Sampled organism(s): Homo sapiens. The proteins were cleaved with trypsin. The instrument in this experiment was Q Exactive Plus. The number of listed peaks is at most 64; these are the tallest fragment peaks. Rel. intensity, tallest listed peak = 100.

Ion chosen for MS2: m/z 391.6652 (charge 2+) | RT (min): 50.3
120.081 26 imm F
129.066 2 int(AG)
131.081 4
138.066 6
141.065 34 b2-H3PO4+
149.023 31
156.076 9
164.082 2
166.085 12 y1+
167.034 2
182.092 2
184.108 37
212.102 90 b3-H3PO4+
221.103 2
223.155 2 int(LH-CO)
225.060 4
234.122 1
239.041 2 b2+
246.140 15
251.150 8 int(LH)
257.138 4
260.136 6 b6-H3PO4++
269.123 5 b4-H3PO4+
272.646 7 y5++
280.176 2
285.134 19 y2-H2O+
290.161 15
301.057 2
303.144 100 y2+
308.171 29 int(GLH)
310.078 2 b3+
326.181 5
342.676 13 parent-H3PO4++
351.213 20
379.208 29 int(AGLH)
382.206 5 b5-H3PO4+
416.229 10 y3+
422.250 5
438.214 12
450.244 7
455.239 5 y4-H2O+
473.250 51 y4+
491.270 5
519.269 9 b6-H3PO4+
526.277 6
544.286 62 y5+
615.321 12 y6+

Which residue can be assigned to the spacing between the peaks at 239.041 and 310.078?
The distance between the peaks is 71.037, which fits the residue mass of alanine (A), 71.037.

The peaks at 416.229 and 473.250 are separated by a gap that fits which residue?
Peak-to-peak difference 57.021; matches glycine (G), residue mass 57.021.

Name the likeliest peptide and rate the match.
S[+79.9663]AAGLHF (almost certain)

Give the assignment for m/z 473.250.
m/z 473.250 is labelled y4+, which refers to the last 4 residues (GLHF), charge 1+.

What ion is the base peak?
The peak at m/z 303.144 is the ion y2+, which here means the last 2 residues (HF), charge 1+.

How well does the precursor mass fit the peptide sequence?
Calculation gives m/z 391.6653, hence an error of -0.2 ppm.